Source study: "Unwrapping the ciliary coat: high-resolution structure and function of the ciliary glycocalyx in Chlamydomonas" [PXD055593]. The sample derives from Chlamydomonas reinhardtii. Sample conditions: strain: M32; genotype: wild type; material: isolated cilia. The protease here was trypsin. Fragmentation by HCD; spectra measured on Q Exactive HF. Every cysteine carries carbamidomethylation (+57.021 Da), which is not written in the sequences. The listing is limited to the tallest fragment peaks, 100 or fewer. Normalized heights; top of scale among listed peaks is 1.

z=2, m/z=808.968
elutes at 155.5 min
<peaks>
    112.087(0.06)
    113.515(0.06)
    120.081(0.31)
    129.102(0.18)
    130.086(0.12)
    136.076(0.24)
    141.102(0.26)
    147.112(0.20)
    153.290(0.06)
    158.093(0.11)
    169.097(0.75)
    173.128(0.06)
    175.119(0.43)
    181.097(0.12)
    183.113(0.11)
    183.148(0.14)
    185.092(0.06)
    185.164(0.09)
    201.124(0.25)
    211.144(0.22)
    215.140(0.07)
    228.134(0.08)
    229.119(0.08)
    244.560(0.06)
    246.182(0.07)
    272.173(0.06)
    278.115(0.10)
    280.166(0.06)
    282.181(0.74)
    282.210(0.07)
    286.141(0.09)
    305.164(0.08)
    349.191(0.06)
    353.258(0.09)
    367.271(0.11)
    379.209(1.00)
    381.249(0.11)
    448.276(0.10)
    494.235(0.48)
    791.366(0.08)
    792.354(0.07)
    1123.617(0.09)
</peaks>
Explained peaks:
mz,ion
147.112,y1+
246.182,y2+
448.276,y4+
211.144,b2+
282.181,b3+
129.102,y1-H2O+
130.086,y1-NH3+
183.148,a2+
278.115,GGY internal
286.141,VGE internal
381.249,PALV internal
136.076,immonium Y
What it could be:
- IPALVGEVGGYLTTVK (probable, 90%)
Modified residues: none
Molecular formula: C75H125N17O22
Calculated mass: 1615.9185 Da
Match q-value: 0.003
From protein: AAA+ ATPase domain-containing protein (CHLRE_06g297850v5, A0A2K3DQQ4)
Residues: 1578-1593
Observed mass: 1615.921 Da